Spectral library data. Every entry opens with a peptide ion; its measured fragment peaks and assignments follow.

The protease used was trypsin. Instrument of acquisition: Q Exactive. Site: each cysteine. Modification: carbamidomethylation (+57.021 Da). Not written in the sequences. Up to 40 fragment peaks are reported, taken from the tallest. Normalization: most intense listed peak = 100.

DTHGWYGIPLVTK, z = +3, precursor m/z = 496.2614
110.07	5	imm. H
120.08	4	?
129.10	21	y1-H2O
130.07	6	?
130.09	14	y1-NH3
136.08	11	imm. Y
147.11	18	y1
159.09	13	imm. W
173.13	100	?
183.15	11	?
201.12	10	?
207.12	3	?
211.14	25	?
235.12	19	?
248.16	9	y2
279.19	22	y5++
310.21	5	int PLV
347.23	9	y3
411.16	5	b4
444.73	4	?
460.32	6	y4
493.26	20	?
493.76	19	?
557.37	40	y5
687.12	3	?
727.47	3	y7
751.40	14	?
817.33	23	b7
871.51	3	?
1159.04	4	?
Confidence in the match: 99%

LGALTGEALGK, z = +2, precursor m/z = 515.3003
157.13	28	int AL-CO
169.13	5	?
171.11	88	b2
175.12	15	?
185.13	12	int AL
185.17	9	?
187.11	4	y2-NH3
188.10	4	?
197.13	20	?
201.12	5	?
204.14	33	y2
216.10	4	?
242.15	85	b3
288.20	5	?
303.20	5	?
327.24	27	a4
341.22	10	?
355.16	4	?
355.23	4	b4
360.22	19	?
373.17	12	?
409.22	9	?
461.27	47	?
472.24	5	?
506.77	4	?
510.27	12	?
575.32	5	?
576.30	53	?
657.36	5	y7-H2O
660.33	4	?
675.37	100	y7
694.33	5	?
706.36	12	?
712.34	12	?
731.37	5	?
788.45	33	y8
805.42	4	?
813.39	12	?
859.49	16	y9
916.51	51	y10
Confidence in the match: 99%

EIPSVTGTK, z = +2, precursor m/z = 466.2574
70.07	47	imm. P
72.08	18	imm. V
74.06	9	imm. T
84.05	17	imm. E-H2O
84.08	25	imm. K-NH3
86.10	100	imm. L/I
87.06	11	?
92.28	5	?
101.07	11	?
102.06	12	a1
120.08	16	?
129.07	9	?
129.10	35	y1-H2O
130.09	10	y1-NH3
136.08	29	?
141.07	4	?
147.11	20	y1
167.08	6	?
169.13	11	?
175.12	12	?
183.11	4	int VT-H2O
196.14	5	?
197.13	29	?
199.18	9	?
201.12	11	int VT
202.08	4	?
215.14	74	a2
225.12	4	b2-H2O
227.18	6	?
230.08	5	?
243.13	12	b2
345.20	49	y7++
406.23	6	y4
409.22	5	?
447.26	10	?
456.76	5	?
505.30	4	y5
576.30	10	?
592.33	20	y6
689.38	59	y7
Confidence in the match: 99%